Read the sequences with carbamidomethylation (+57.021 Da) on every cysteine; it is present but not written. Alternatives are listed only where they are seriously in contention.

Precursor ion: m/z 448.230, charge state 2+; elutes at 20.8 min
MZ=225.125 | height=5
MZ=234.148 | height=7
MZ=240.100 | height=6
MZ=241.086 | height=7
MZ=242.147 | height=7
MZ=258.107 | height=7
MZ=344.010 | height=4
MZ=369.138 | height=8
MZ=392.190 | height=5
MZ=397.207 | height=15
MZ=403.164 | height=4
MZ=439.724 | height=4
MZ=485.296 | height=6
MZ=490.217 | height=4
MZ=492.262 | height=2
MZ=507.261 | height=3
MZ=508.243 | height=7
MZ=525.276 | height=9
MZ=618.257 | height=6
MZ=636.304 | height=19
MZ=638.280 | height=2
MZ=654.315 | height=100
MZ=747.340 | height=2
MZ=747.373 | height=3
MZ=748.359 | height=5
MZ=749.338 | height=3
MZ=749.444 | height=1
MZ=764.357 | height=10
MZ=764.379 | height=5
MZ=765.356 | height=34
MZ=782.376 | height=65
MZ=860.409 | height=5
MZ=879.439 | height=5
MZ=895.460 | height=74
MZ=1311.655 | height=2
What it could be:
1) IQEQYSK [99%]
Mods: none
Elemental formula: C39H62N10O14
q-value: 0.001
Observed mass: 894.445 Da
Order not shown by the fragments: none
Peak labels: y2 +SK (234.148) | y3 +Y (397.207) | y4 +Q (525.276) | y5 +E (654.315) | y6 +Q (782.376) | b2 +IQ (242.147) | b6 (749.338) | y4-H2O (507.261) | y4-NH3 (508.243) | y5-H2O (636.304) | y6-H2O (764.357) | y6-NH3 (765.356) | b2-NH3 (225.125) | precursor-NH3²⁺ (439.724) | precursor (895.460)

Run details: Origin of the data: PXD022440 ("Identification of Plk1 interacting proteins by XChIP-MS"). Source species: Xenopus laevis. Experimental condition: material: chromatin immunoprecipitate from sperm nuclei replicated in egg extract; extract: formaldehyde cross-linked chromatin immunoprecipitation, in-gel tryptic digest. Proteolytic enzyme: trypsin. Instrument = TripleTOF 4600.